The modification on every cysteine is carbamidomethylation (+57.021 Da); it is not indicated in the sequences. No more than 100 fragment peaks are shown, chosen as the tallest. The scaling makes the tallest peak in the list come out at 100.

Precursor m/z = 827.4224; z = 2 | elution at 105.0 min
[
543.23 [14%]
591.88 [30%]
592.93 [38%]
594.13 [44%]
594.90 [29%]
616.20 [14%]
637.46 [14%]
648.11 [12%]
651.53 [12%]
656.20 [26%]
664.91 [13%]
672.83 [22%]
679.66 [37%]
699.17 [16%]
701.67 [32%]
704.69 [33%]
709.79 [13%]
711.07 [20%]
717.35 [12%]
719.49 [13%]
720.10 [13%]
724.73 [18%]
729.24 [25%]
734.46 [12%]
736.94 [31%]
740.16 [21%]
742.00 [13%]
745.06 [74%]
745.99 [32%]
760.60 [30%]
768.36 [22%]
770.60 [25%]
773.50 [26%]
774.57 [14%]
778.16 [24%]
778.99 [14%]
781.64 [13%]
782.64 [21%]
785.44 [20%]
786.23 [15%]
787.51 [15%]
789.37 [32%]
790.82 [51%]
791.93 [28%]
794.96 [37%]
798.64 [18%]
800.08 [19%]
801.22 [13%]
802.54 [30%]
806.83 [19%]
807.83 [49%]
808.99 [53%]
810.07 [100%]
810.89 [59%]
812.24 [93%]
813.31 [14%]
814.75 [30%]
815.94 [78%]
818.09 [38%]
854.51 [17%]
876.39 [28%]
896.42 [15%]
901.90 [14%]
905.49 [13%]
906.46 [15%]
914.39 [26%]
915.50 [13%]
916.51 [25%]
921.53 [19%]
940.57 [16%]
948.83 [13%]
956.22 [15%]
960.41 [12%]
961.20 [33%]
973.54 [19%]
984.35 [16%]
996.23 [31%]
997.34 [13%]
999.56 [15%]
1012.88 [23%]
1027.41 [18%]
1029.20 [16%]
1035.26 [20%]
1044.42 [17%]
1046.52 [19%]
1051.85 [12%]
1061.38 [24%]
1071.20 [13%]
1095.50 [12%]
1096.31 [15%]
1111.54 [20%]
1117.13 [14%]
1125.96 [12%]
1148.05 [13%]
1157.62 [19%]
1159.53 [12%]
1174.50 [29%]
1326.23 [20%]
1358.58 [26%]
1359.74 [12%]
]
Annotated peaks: 818.09: precursor-H2O++ | 1174.50: b10 | 656.20: b6 | 914.39: b8 | 1358.58: b12 | 1061.38: b9 | 768.36: b7-NH3 | 785.44: b7 | 1111.54: y9 | 896.42: b8-H2O | 543.23: b5 | 915.50: b8 isotope | 1359.74: b12 isotope
Likeliest peptide: LNTDVLEEFLALNY [0.50]
Precursor neutral mass: 1652.830 Da

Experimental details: Protease for the digest: trypsin. The technique used to fragment the peptides was CID. The fragment scans are low resolution (about ±0.5 m/z).